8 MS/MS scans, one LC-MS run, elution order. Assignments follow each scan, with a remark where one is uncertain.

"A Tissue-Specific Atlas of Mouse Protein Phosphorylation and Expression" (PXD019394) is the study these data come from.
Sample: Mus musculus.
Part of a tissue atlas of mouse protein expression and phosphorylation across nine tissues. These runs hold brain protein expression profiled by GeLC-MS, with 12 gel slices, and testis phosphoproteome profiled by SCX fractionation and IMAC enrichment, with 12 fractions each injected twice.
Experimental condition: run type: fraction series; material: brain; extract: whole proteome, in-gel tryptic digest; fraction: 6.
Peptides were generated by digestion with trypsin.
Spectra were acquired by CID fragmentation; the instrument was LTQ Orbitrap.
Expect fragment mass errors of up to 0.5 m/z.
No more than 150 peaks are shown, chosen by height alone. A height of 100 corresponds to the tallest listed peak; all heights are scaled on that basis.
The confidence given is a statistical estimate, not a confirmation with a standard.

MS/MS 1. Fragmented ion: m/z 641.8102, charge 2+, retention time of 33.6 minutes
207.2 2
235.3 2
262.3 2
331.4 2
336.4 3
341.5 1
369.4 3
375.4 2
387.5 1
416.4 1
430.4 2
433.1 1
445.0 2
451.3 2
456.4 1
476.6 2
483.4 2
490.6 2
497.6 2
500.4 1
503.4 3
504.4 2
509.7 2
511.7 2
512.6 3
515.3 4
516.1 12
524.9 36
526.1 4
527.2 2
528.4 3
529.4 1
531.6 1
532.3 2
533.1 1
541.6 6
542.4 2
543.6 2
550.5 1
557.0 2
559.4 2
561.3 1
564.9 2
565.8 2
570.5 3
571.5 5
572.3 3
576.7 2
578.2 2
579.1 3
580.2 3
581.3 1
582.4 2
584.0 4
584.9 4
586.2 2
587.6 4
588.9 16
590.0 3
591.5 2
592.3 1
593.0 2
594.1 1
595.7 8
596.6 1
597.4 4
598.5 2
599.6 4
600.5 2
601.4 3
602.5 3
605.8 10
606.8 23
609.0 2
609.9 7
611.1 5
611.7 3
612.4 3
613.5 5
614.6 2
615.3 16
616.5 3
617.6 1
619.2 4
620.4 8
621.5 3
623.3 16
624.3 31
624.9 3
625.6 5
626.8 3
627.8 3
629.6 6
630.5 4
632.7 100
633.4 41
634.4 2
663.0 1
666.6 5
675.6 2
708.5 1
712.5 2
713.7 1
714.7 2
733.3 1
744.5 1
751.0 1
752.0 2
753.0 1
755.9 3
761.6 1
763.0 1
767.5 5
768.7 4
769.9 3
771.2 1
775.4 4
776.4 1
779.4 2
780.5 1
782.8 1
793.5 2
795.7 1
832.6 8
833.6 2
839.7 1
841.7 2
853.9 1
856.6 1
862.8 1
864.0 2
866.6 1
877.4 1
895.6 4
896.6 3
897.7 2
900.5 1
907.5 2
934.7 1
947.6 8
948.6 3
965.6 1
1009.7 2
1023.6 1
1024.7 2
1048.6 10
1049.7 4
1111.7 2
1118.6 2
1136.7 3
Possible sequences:
#1 AYTN(+0.98)GESEVAIK [confident, 99%]
Modified residues: deamidation on N4
Monoisotopic mass: 1281.6089 Da
Share of listed intensity explained: 32%
Protein: Sodium/potassium/calcium exchanger 3 (Slc24a3, Q99PD7)
Precursor neutral mass: 1281.606 Da
Fragment annotation: 331.4 y3, 559.4 y5, 832.6 y8, 947.6 y9, 1048.6 y10, 524.9 y10^2, 235.3 b2, 336.4 b3, 1136.7 b11, 516.1 y10-H2O^2, 620.4 b6-NH3, 632.7 p-H2O^2, 621.5 b6-NH3+i, 833.6 y8+i, 948.6 y9+i, 1049.7 y10+i

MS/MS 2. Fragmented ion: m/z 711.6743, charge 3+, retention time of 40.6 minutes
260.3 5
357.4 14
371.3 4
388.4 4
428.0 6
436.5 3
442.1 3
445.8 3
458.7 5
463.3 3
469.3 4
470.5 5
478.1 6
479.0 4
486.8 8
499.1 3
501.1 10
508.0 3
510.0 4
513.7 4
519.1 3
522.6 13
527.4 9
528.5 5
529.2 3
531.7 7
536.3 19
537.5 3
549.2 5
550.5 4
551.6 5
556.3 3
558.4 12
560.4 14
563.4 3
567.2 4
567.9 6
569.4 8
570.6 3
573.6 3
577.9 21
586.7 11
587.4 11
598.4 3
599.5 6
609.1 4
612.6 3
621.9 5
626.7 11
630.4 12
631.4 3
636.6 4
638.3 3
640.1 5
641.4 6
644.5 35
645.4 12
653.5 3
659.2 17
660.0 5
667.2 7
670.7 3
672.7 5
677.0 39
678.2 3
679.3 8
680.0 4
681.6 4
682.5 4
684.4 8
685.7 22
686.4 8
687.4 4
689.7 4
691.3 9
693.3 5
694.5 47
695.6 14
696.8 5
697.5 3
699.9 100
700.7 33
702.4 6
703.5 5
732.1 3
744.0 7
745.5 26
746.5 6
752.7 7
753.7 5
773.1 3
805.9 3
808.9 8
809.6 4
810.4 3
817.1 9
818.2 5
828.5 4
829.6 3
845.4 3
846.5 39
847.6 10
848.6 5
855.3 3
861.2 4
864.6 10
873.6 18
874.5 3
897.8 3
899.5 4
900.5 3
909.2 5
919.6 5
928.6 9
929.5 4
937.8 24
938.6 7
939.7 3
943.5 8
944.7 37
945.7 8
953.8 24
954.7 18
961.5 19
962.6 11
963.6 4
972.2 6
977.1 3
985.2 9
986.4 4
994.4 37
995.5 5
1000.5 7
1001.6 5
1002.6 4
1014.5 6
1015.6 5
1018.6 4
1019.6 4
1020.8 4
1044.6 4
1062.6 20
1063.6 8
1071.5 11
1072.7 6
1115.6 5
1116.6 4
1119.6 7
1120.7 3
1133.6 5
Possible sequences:
#1 VQAQH(+57.02)DYTATDTDELQLK [possible, 40%]
#2 VQAQHD(+57.02)YTATDTDELQLK [unlikely, 30%]
The site of the modification is ambiguous.
Precursor neutral mass: 2132.001 Da
Fragment annotation for the first candidate: 260.3 y2, 388.4 y3, 630.4 y5, 745.5 y6, 846.5 y7, 961.5 y8, 1062.6 y9, 1133.6 y10, 953.8 y16^2, 899.5 b7, 1000.5 b8, 1071.5 b9, 536.3 b9^2, 586.7 b10^2, 644.5 b11^2, 817.1 b14^2, 873.6 b15^2, 937.8 b16^2, 994.4 b17^2, 558.4 y10-H2O^2, 527.4 b9-H2O^2, 577.9 b10-H2O^2, 864.6 b15-H2O^2, 928.6 b16-H2O^2, 985.2 b17-H2O^2, 631.4 y5+i, 746.5 y6+i, 847.6 y7+i, 900.5 b7+i, 962.6 y8+i, 1001.6 b8+i, 1063.6 y9+i, 1072.7 b9+i

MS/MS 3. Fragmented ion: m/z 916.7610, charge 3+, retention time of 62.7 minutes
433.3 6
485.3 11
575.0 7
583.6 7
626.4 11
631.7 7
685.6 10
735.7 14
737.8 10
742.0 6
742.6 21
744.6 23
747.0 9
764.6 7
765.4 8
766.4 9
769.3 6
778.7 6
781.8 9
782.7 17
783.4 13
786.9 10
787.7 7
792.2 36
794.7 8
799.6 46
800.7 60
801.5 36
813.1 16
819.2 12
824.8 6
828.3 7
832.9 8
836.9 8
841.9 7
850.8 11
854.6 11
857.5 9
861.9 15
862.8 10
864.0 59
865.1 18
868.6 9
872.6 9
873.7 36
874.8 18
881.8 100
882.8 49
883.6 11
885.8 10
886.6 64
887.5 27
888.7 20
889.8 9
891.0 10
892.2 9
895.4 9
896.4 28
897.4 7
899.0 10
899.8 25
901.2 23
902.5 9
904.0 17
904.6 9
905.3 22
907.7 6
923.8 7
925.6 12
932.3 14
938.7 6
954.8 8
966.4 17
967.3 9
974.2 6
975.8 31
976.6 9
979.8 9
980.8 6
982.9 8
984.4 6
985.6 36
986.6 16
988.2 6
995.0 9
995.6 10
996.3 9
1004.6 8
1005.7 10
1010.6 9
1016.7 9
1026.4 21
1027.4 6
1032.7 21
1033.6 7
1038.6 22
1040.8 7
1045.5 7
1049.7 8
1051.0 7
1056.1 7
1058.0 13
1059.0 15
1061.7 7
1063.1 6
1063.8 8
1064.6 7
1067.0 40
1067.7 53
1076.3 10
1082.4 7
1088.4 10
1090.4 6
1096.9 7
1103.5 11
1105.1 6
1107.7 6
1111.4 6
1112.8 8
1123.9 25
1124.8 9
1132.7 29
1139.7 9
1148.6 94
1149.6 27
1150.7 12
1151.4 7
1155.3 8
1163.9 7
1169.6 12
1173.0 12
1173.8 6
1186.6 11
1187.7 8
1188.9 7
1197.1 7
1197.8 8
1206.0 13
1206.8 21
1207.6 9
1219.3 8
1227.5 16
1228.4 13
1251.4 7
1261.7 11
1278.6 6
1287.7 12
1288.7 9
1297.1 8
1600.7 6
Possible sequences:
#1 GAFAVAHEAATC(+57.02)N(+0.98)GEIYVSGGSLFYR [probable, 95%]
Modified residues: carbamidomethylation on C12 and deamidation on N13
Monoisotopic mass: 2747.2650 Da
Share of listed intensity explained: 36%
Protein: Kelch repeat and BTB domain-containing protein 11 (Kbtbd11, Q8BNW9)
Precursor neutral mass: 2747.261 Da
Fragment annotation: 485.3 y3, 685.6 y5, 742.6 y6, 799.6 y7, 886.6 y8, 985.6 y9, 1148.6 y10, 1261.7 y11, 861.9 y15^2, 783.4 b8, 854.6 b9, 925.6 b10, 1026.4 b11, 1186.6 b12, 744.6 b15^2, 1600.7 b16, 800.7 b16^2, 932.3 b18^2, 975.8 b19^2, 1032.7 b21^2, 1076.3 b22^2, 1132.7 b23^2, 1287.7 b25^2, 765.4 b8-H2O, 792.2 b16-H2O^2, 873.7 b17-H2O^2, 1067.0 b22-H2O^2, 887.5 y8+i, 986.6 y9+i, 1027.4 b11+i, 1149.6 y10+i, 1187.7 b12+i

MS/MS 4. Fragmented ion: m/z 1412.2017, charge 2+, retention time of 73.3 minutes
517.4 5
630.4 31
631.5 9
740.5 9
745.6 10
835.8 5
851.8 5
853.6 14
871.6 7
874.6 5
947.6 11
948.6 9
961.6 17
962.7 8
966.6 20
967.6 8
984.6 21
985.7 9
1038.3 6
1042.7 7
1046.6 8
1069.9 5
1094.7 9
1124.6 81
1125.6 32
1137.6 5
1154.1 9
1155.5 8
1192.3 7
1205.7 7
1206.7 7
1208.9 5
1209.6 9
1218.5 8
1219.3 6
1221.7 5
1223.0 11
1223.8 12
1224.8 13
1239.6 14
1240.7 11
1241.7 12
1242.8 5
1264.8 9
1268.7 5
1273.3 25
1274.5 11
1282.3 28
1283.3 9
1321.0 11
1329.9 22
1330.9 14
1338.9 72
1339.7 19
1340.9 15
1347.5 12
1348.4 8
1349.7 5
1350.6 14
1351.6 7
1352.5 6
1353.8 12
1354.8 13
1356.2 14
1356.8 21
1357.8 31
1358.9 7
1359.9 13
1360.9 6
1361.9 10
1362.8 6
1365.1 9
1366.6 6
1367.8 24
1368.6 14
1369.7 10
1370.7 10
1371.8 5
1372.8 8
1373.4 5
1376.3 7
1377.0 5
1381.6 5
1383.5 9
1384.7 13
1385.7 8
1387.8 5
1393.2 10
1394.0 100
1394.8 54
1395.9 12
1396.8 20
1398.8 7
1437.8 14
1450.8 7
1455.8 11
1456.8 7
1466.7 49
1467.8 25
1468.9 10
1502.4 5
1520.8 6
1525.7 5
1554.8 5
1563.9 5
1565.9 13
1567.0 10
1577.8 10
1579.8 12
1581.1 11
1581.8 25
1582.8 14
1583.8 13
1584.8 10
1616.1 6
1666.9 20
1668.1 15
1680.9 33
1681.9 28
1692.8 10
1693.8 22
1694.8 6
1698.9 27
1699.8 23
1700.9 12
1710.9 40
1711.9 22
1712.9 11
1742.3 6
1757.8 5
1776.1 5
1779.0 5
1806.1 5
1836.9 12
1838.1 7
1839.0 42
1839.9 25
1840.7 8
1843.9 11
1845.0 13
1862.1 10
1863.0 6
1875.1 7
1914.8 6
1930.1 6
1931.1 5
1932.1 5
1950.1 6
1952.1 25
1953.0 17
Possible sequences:
#1 EKEELELLKEDVQDYSEDLQEIK via the M+1 peak [confident, 99%]
Modified residues: none
Monoisotopic mass: 2821.3757 Da
Share of listed intensity explained: 48%
Protein: Mitochondrial proton/calcium exchanger protein (Letm1, Q9Z2I0)
Precursor neutral mass: 2822.389 Da (M+1 peak)
Fragment annotation: 517.4 y4, 630.4 y5, 745.6 y6, 874.6 y7, 961.6 y8, 1124.6 y9, 1239.6 y10, 1367.8 y11, 1466.7 y12, 1581.8 y13, 1710.9 y14, 1839.0 y15, 1952.1 y16, 871.6 b7, 984.6 b8, 1241.7 b10, 1356.8 b11, 1455.8 b12, 1698.9 b14, 1862.1 b15, 1221.7 y10-H2O, 1349.7 y11-H2O, 1563.9 y13-H2O, 1693.8 y14-NH3, 740.5 b6-H2O, 853.6 b7-H2O, 966.6 b8-H2O, 1094.7 b9-H2O, 1223.8 b10-H2O, 1224.8 b10-NH3, 1437.8 b12-H2O, 1565.9 b13-H2O, 1680.9 b14-H2O, 1843.9 b15-H2O, 1338.9 b22^2 or b11-H2O, 631.5 y5+i, 962.7 y8+i, 985.7 b8+i, 1125.6 y9+i, 1240.7 y10+i, 1242.8 b10+i, 1368.6 y11+i, 1456.8 b12+i, 1467.8 y12+i, 1567.0 b13-H2O+i, 1582.8 y13+i, 1694.8 y14-NH3+i, 1699.8 b14+i, 1711.9 y14+i, 1839.9 y15+i, 1863.0 b15+i, 1953.0 y16+i

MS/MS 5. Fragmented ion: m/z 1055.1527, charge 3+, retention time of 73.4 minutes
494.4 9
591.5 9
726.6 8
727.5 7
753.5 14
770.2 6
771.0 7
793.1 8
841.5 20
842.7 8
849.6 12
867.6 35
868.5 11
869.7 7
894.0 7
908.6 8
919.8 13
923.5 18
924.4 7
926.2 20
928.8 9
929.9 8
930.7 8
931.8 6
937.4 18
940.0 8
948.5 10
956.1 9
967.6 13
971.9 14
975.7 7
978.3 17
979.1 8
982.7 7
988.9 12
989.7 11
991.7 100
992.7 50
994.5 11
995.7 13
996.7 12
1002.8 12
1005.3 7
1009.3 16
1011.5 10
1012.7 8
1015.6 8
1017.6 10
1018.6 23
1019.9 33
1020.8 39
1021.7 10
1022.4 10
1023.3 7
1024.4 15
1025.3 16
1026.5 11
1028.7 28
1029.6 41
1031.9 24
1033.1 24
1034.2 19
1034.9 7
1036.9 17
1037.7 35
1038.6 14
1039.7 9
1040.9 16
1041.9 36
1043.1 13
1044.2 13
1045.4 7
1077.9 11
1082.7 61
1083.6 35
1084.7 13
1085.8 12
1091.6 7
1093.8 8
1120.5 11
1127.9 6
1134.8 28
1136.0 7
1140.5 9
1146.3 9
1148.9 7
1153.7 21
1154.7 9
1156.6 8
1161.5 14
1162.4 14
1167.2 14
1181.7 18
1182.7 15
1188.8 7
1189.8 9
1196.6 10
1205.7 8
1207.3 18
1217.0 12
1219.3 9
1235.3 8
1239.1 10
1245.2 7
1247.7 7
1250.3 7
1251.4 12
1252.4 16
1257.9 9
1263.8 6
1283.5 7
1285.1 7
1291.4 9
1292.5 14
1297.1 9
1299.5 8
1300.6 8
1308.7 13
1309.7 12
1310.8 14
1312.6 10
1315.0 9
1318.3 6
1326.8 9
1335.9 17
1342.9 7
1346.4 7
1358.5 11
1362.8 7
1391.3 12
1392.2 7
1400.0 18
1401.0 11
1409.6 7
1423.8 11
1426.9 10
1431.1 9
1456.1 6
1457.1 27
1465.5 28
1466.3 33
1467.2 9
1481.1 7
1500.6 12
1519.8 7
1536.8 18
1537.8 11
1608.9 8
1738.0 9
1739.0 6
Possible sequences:
#1 TLGYQYDPEQLDLAENMVSQNDGSFISK via the M+1 peak [possible, 40%]
#2 TLGYQYDPEQ(+0.98)LDLAENMVSQNDGSFISK [unlikely, 25%]
#3 TLGYQ(+0.98)YDPEQLDLAENMVSQNDGSFISK [unlikely, 10%]
#4 TLGYQYDPEQLDLAEN(+0.98)MVSQNDGSFISK [unlikely, 10%]
Protein: Nectin-1 (Nectin1, Q9JKF6)
Precursor neutral mass: 3162.436 Da (M+1 peak)
Fragment annotation for the first candidate: 494.4 y4, 753.5 y7, 867.6 y8, 995.7 y9, 1082.7 y10, 1181.7 y11, 1312.6 y12, 1426.9 y13, 1219.3 y22^2, 1300.6 y23^2, 726.6 b6, 841.5 b7, 1308.7 b11, 1423.8 b12, 1536.8 b13, 926.2 b16^2, 991.7 b17^2, 1148.9 b20^2, 1205.7 b21^2, 1465.5 b26^2, 1519.8 b13-NH3, 982.7 b17-H2O^2, 868.5 y8+i, 1083.6 y10+i, 1182.7 y11+i, 1309.7 b11+i, 1537.8 b13+i

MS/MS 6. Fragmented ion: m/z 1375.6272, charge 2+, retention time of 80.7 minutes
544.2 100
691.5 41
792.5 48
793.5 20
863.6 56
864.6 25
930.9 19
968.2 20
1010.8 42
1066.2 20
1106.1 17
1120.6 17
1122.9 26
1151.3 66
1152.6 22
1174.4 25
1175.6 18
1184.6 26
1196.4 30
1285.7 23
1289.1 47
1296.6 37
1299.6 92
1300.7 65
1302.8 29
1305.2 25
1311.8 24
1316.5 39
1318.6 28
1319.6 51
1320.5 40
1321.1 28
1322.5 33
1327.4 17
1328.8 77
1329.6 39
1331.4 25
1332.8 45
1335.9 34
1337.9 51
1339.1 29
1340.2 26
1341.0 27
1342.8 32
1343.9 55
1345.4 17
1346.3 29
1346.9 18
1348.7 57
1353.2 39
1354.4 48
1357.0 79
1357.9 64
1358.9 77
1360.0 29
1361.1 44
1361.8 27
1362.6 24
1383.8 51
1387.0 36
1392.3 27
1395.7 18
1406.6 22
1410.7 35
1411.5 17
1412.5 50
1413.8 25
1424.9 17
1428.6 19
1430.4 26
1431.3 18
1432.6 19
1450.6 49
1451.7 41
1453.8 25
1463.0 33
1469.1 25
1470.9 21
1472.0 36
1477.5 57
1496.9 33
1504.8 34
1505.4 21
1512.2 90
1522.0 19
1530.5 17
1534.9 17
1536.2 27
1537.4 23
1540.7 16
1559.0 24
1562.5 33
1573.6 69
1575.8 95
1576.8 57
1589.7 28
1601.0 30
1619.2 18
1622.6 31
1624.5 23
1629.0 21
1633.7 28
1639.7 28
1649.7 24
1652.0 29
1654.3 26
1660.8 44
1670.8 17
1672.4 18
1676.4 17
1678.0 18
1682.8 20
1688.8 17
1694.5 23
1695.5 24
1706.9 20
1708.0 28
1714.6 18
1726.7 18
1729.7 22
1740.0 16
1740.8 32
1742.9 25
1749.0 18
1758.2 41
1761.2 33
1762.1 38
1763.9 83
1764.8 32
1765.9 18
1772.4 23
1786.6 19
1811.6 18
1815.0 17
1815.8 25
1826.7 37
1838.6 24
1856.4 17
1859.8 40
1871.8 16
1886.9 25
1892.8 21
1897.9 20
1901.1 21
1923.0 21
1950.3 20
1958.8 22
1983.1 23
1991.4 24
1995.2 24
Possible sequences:
#1 LSGLELEDEGMYIC(+57.02)EFATFPTGNR via the M+1 peak [probable, 90%]
Modified residues: carbamidomethylation on C14
Monoisotopic mass: 2748.2411 Da
Share of listed intensity explained: 23%
Protein: Nectin-1 (Nectin1, Q9JKF6)
Precursor neutral mass: 2749.240 Da (M+1 peak)
Fragment annotation: 544.2 y5, 691.5 y6, 792.5 y7, 863.6 y8, 1010.8 y9, 1299.6 y11, 1412.5 y12, 1575.8 y13, 1706.9 y14, 1763.9 y15, 1892.8 y16, 1318.6 y23^2, 1174.4 b11, 1450.6 b13, 1886.9 b16, 1395.7 y12-NH3, 1688.8 y14-H2O, 1432.6 b13-H2O, 793.5 y7+i, 864.6 y8+i, 1175.6 b11+i, 1300.7 y11+i, 1451.7 b13+i, 1576.8 y13+i, 1764.8 y15+i

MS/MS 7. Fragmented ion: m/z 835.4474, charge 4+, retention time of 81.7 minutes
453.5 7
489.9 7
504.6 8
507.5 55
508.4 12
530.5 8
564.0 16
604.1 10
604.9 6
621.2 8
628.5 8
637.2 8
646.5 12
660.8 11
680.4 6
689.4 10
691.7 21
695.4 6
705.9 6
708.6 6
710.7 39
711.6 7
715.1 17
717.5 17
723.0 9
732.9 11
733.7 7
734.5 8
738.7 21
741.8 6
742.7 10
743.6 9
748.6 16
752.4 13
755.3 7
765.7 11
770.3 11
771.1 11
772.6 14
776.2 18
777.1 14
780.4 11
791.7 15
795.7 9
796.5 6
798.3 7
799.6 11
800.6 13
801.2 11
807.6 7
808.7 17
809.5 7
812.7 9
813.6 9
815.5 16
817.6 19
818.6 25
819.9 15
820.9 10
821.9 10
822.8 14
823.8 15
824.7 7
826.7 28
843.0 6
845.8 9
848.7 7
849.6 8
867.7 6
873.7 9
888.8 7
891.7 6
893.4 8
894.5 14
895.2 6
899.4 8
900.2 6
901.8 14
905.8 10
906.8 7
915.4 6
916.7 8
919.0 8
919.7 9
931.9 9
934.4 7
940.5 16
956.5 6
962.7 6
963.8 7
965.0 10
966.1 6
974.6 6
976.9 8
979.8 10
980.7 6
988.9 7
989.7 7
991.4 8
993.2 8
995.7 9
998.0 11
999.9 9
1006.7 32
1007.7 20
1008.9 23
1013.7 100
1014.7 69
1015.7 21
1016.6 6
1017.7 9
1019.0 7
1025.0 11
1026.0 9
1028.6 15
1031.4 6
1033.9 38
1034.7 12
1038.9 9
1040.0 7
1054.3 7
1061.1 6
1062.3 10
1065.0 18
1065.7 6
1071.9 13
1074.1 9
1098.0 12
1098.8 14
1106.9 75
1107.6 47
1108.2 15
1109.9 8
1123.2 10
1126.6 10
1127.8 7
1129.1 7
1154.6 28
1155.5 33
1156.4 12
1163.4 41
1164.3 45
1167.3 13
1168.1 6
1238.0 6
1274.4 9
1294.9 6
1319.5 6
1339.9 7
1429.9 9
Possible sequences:
#1 SIHIILDLTPN(+0.98)YQGQNAWFLPAQADIVATK [unlikely, 30%]
#2 SIHIILDLTPNYQGQN(+0.98)AWFLPAQADIVATK [unlikely, 20%]
#3 SIHIILDLTPNYQGQNAWFLPAQADIVATK via the M+1 peak [unlikely, 15%]
#4 SIHIILDLTPNYQ(+0.98)GQNAWFLPAQADIVATK [unlikely, 10%]
Precursor neutral mass: 3337.760 Da
Fragment annotation for the first candidate: 646.5 y6, 717.5 y7, 916.7 y9, 1013.7 y10, 507.5 y10^2, 1126.6 y11, 979.8 y18^2, 1061.1 y19^2, 1167.3 y21^2, 1274.4 y23^2, 1006.7 b9, 940.5 b17^2, 1033.9 b18^2, 1106.9 b19^2, 1163.4 b20^2, 1007.7 b9+i, 1014.7 y10+i

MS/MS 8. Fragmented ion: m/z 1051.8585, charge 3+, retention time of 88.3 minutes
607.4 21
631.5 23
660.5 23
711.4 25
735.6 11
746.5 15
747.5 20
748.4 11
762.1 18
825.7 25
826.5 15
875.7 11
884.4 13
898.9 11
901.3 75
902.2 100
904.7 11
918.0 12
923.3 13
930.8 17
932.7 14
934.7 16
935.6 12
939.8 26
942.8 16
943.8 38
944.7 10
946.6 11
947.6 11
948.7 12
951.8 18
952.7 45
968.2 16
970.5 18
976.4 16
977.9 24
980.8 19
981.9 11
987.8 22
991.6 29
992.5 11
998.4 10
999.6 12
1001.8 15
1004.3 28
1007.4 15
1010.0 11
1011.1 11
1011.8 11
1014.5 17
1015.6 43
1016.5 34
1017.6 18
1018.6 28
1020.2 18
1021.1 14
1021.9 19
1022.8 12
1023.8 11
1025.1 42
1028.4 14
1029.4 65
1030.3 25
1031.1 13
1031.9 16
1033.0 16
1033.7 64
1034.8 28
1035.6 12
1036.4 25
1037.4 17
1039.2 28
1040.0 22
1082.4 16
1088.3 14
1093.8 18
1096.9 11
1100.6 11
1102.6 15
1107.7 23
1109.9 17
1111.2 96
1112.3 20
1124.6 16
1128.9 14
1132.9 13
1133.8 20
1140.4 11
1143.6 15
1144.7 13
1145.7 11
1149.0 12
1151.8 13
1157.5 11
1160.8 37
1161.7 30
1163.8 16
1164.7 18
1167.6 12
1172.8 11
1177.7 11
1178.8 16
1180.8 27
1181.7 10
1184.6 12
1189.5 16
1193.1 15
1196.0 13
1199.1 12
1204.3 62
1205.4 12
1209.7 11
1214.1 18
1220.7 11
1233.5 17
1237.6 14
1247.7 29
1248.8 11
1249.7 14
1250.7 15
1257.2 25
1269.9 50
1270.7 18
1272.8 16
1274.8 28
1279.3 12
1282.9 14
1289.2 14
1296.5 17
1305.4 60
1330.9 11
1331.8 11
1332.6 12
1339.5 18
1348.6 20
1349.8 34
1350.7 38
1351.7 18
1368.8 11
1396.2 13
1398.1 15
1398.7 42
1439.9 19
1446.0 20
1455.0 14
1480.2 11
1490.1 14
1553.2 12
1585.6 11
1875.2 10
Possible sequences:
#1 MLLWAMSVTLEQNLTC(+57.02)PSNDLKPFTSR via the M+1 peak [possible, 60%]
#2 MLLWAMSVTLEQN(+0.98)LTC(+57.02)PSNDLKPFTSR [unlikely, 25%]
#3 MLLWAMSVTLEQ(+0.98)NLTC(+57.02)PSNDLKPFTSR [unlikely, 5%]
A deamidated peptide is hard to tell from a heavier isotope of the unmodified one.
Protein: Long-chain-fatty-acid--CoA ligase ACSBG1 (Acsbg1, Q99PU5)
Precursor neutral mass: 3152.554 Da (M+1 peak)
Fragment annotation for the first candidate: 607.4 y5, 1164.7 y10, 762.1 y13^2, 875.7 y15^2, 1004.3 y17^2, 1111.2 y19^2, 1160.8 y20^2, 1204.3 y21^2, 1269.9 y22^2, 1305.4 y23^2, 1398.1 y24^2, 1455.0 y25^2, 746.5 b6, 1033.7 b9, 1209.7 b21^2, 1029.4 b18-H2O^2, 1034.8 b9+i